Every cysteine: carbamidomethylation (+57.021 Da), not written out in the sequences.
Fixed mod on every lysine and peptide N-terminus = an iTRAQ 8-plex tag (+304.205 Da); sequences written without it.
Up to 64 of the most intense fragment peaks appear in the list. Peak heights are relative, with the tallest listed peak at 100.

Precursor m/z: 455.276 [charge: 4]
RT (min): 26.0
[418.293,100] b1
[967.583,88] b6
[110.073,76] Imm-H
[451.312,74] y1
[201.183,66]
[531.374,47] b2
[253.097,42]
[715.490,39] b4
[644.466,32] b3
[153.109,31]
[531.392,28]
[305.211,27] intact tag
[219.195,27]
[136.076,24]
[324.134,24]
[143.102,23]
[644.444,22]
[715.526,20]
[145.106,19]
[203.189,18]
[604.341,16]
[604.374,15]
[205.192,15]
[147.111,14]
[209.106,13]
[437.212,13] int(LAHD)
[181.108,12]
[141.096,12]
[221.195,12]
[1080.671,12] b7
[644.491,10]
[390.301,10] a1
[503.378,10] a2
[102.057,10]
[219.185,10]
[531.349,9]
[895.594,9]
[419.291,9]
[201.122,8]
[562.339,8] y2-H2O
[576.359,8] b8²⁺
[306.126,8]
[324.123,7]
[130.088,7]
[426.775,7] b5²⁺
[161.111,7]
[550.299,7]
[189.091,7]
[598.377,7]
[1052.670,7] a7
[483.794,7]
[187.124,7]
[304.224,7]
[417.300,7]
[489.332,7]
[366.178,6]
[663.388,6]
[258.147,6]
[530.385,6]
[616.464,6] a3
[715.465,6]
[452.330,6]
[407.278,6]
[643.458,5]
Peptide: LLLAHDIASEK
How sure: 99%
PTMs: only the fixed ones; Molecular formula: C68[13C]14H140N20[15N]2O23; Calculated monoisotopic mass: 1817.0872 Da; Intensity explained: 47%; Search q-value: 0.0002; Measured neutral mass: 1817.075 Da; Order not fixed by the main ion series: S9-E10

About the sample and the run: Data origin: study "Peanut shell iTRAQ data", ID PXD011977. Sample species: Arachis hypogaea. The sample: run type: fraction series; material: shell; extract: high-pH reversed-phase peptide fraction; itraq channels: mixed treatment conditions. Protein cleavage by trypsin. Data were collected on TripleTOF 5600.